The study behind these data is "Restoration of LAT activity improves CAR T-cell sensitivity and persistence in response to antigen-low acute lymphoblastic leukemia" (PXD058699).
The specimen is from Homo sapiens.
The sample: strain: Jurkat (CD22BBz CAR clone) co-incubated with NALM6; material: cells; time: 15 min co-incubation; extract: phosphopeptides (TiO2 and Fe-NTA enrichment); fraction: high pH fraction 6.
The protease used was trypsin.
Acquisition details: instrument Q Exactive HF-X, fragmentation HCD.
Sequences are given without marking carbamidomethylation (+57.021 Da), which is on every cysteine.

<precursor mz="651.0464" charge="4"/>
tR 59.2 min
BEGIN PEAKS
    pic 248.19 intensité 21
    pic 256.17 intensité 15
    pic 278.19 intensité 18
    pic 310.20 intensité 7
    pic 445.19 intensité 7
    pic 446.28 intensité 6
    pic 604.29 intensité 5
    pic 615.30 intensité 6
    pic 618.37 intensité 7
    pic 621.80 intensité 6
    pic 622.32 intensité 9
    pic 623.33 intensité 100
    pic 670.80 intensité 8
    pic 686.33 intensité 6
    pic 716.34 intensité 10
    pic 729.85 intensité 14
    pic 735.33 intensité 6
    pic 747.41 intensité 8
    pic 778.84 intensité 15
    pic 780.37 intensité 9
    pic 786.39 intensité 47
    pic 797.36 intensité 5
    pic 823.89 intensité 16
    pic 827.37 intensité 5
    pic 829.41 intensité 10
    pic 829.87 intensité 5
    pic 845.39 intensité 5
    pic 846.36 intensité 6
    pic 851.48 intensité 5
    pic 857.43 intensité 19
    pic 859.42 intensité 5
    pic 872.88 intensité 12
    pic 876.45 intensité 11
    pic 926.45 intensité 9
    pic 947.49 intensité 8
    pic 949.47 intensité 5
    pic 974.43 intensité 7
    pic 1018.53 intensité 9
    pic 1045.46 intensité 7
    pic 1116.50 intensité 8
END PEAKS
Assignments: b5 (623.33); b6 (786.39); y2 (248.19); b7 (857.43); y15-H3PO4++ (823.89); y13++ (778.84); y13-H3PO4++ (729.85); y15++ (872.88); y14-H3PO4++ (780.37); b8-H2O (926.45); y11++ (670.80); b2 (310.20); y12++ (735.33); y12-H3PO4++ (686.33); b15-H2O++ (846.36); y10-H2O++ (604.29); y8-H3PO4 (851.48)
Best match: R[+6.0201]FPTDYASTSEDEFGSNR[+6.0201]NS[+79.9663]PK[+4.0251], moderate; R[+6.0201]FPTDYASTSEDEFGS[+79.9663]NR[+6.0201]NSPK[+4.0251], very weak
Organism: Homo sapiens